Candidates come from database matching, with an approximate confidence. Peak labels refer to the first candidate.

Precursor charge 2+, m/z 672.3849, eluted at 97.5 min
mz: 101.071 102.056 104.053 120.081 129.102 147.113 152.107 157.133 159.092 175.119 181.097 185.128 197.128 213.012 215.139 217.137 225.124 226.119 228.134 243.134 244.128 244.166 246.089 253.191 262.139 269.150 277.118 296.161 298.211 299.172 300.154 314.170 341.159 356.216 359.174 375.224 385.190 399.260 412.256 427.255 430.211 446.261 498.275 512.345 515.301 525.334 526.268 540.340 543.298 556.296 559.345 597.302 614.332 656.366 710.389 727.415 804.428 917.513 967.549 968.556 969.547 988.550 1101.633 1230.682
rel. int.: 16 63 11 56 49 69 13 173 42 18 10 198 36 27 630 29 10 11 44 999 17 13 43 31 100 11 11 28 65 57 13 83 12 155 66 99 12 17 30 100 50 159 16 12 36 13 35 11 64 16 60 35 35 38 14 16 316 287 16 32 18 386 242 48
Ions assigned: 147.113 (y1) | 262.139 (y2) | 375.224 (y3) | 446.261 (y4) | 559.345 (y5) | 804.428 (y7) | 917.513 (y8) | 988.550 (y9) | 1101.633 (y10) | 1230.682 (y11) | 243.134 (b2) | 356.216 (b3) | 427.255 (b4) | 540.340 (b5) | 969.547 (b9) | 129.102 (y1-H2O) | 244.128 (y2-H2O) | 656.366 (y6-NH3) | 225.124 (b2-H2O) | 215.139 (a2) | 399.260 (a4) | 512.345 (a5) | 157.133 (int(IA-CO)) | 185.128 (int(IA)) | 228.134 (int(NL)) | 246.089 (int(MN)) | 296.161 (int(EIA-H2O)) | 298.211 (int(IAL)) | 299.172 (int(NLA)) | 300.154 (int(ALD)) | 314.170 (int(EIA)) | 359.174 (int(LMN)) | 412.256 (int(NLAL)) | 430.211 (int(ALMN)) | 102.056 (imm E) | 104.053 (imm M)
Likeliest peptide: LEIALMNLALDK
How sure: secure
Other candidates: -
Mods: none
Error: +1.7 ppm
Cleavages seen: 10 of 11
Observed mass: 1342.755 Da

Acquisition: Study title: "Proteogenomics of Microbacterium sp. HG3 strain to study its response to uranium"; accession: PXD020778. This one is from Microbacterium sp. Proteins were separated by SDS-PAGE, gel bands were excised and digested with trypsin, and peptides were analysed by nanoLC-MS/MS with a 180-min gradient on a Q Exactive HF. The sample: strain: HG3. The proteins had been digested by trypsin. The measurements were made on Q Exactive HF.